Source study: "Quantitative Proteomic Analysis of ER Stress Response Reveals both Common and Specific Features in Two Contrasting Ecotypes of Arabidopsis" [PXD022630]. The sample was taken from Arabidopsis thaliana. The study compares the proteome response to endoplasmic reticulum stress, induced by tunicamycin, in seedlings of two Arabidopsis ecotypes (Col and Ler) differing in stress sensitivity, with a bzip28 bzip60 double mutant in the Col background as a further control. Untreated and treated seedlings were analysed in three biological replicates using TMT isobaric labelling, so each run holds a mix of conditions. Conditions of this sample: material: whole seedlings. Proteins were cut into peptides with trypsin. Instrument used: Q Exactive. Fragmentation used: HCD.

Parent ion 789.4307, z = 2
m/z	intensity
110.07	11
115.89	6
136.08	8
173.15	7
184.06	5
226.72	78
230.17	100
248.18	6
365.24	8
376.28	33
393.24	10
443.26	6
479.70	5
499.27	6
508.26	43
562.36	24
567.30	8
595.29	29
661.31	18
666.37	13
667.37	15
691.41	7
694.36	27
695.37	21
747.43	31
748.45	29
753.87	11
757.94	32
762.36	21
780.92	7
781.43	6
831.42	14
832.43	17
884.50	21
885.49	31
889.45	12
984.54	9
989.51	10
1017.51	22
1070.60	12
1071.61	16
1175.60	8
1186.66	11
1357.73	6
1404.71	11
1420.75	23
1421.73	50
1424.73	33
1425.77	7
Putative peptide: (tmt)-YDSVHGQWK(tmt)
P(correct): 90%
Mods: a TMT 6/10/11-plex tag on the N-terminus and a TMT 6/10/11-plex tag on K9; Elemental formula: C67[13C]8H110N16[15N]2O19; Monoisotopic mass: 1576.8404 Da; Share of listed intensity explained: 48%; Backbone bonds with an ion: 7 of 8; Observed mass: 1576.847 Da; Order not fixed by the main ion series: G6-Q7
Assigned peaks: 230.17 -> tag ion | 508.26 -> b2+ | 376.28 -> y1+ | 747.43 -> y4+ | 748.45 -> y4+ isotope | 595.29 -> b3+ | 694.36 -> b4+ | 562.36 -> y2+ | 884.50 -> y5+ | 695.37 -> b4+ isotope | 831.42 -> b5+ | 666.37 -> a4+ | 1070.60 -> y7+ | 110.07 -> imm. H | 393.24 -> b1+ | 567.30 -> a3+ | 365.24 -> a1+ | 136.08 -> imm. Y | 780.92 -> precursor-NH3++ | 781.43 -> precursor-NH3++ isotope